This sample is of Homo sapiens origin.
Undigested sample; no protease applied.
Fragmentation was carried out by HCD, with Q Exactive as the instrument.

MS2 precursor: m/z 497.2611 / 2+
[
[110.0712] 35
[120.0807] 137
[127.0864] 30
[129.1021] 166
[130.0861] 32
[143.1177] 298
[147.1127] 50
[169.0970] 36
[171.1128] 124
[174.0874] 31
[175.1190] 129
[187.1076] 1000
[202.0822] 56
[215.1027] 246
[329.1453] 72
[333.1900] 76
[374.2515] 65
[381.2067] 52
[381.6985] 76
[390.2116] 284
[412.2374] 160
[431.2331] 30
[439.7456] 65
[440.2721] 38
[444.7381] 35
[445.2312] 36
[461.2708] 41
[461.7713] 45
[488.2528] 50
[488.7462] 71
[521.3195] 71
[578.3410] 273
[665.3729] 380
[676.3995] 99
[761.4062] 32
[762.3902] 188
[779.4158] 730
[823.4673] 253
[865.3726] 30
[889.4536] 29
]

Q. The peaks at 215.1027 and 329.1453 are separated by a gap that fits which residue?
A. The distance between the peaks is 114.0426, which fits the residue mass of asparagine (N), 114.0429.

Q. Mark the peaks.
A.
175.1190	y1 +R
374.2515	y3 +AK
521.3195	y4 +F
578.3410	y5 +G
665.3729	y6 +S
333.1900	y6²⁺
779.4158	y7 +N
390.2116	y7²⁺
439.7456	y8²⁺ +V
215.1027	b2 +DV
329.1453	b3 +N
761.4062	y7-H2O
762.3902	y7-NH3
381.2067	y7-H2O²⁺
381.6985	y7-NH3²⁺
431.2331	y8-NH3²⁺
187.1076	a2
488.2528	parent-H2O²⁺
488.7462	parent-NH3²⁺
174.0874	int(NS-CO)
202.0822	int(NS)
120.0807	immonium F

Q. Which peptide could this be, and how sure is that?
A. DVNSGFAKR
How sure: 99%
Other possibilities: none